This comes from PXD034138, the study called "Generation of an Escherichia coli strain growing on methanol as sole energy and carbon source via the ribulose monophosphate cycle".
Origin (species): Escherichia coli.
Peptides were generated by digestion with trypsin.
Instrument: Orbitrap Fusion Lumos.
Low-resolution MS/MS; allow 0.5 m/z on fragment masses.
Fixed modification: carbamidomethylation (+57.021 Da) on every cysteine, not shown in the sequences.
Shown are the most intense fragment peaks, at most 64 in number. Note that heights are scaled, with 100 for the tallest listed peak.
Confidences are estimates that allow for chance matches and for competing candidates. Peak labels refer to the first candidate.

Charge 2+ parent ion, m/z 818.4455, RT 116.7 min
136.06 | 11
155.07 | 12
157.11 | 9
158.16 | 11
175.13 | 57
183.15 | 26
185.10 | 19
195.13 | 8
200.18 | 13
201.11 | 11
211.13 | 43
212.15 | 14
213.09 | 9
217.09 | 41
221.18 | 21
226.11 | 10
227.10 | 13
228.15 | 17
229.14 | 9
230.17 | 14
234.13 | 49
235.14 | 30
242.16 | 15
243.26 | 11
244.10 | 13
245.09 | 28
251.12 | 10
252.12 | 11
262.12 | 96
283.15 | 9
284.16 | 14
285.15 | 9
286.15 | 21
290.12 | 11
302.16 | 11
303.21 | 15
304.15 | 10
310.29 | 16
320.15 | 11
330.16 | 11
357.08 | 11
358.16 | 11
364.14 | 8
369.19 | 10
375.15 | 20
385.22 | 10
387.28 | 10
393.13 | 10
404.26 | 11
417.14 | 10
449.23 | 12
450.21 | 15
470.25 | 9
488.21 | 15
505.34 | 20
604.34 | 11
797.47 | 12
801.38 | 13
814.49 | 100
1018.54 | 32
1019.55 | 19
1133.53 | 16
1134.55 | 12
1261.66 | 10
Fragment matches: 175.13 y1 +R; 303.21 y2 +K; 404.26 y3 +T; 505.34 y4 +T; 604.34 y5 +V; 814.49 y7 +PL; 1018.54 y9 +GF; 1133.53 y10 +D; 1261.66 y11 +Q; 262.12 b2 +FN; 375.15 b3 +L; 157.11 y1-H2O; 286.15 y2-NH3; 797.47 y7-NH3; 244.10 b2-H2O; 245.09 b2-NH3; 357.08 b3-H2O; 358.16 b3-NH3; 234.13 a2; 1019.55 y9 M+1; 1134.55 y10 M+1
Leading candidate: FNLQDGFPLVTTKR
Estimated confidence: very high, 99%
Modified residues: none | Formula: C75H118N20O21 | Calculated mass: 1634.8780 Da | Protein: Thymidylate synthase (thyA, P0A886) | Order not fixed by the main ion series: F1-N2, G6-F7, P8-L9